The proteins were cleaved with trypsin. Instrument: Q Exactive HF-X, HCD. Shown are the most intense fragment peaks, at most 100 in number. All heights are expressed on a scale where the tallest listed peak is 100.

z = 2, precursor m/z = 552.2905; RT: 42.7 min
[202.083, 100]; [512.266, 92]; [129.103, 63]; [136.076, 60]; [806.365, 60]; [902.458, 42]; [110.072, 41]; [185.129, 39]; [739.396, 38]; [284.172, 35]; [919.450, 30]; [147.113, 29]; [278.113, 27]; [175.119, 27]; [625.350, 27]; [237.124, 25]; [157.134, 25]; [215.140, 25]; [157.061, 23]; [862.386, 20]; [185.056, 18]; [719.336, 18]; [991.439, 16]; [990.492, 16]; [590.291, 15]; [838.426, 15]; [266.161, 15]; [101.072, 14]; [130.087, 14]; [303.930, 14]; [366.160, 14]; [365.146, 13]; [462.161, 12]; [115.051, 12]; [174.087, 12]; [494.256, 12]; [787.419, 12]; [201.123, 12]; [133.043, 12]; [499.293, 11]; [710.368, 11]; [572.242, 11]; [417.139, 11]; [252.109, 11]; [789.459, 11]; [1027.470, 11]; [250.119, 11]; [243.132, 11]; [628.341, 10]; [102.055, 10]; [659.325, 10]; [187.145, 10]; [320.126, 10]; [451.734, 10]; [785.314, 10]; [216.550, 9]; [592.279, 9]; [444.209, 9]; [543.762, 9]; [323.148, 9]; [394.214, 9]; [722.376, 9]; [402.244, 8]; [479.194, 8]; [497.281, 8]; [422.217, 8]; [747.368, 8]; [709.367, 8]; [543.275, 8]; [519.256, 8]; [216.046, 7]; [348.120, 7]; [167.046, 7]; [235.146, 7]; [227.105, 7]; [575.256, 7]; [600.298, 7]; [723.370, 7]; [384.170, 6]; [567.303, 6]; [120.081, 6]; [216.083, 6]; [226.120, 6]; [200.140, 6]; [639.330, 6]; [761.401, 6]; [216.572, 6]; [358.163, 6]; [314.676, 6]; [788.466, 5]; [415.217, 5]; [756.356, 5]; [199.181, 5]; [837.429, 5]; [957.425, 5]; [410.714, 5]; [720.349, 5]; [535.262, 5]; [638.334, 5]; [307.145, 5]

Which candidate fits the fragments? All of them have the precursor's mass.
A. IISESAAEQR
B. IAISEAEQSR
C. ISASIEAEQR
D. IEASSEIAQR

B fits best. Matched b and y ions per candidate: 2 for A, 8 for B, 3 for C and 3 for D.

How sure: 99%
Annotated peaks: 101.072 Imm-Q; 102.055 Imm-E; 157.134 a2; 175.119 y1; 185.129 b2; 519.256 y4; 590.291 y5; 719.336 y6; 806.365 y7; 919.450 y8; 990.492 y9
Likely co-fragmented peptide: SNYNLPMHK, charge 2, m/z 552.27; its peaks: 147.113 y1; 202.083 b2; 284.172 y2; 365.146 b3; 479.194 b4; 512.266 y4; 592.279 b5; 625.350 y5; 739.396 y6; 902.458 y7; 957.425 b8